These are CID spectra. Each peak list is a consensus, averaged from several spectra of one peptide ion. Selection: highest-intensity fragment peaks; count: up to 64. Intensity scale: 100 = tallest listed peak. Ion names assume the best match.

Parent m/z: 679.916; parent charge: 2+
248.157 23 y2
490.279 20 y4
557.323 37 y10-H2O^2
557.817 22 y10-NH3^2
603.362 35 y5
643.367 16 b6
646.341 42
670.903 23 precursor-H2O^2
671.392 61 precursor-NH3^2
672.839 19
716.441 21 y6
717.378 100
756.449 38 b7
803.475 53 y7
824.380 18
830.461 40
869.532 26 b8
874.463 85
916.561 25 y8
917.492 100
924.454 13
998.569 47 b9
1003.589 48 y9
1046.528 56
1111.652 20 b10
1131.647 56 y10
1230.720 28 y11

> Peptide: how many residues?
Residues: 12.

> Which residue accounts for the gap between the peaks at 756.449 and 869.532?
The residue matching the gap of 113.083 is leucine or isoleucine (L/I), residue mass 113.084.

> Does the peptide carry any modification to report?
No, none.

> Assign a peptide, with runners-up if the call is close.
KVQSLSILEITK - 99%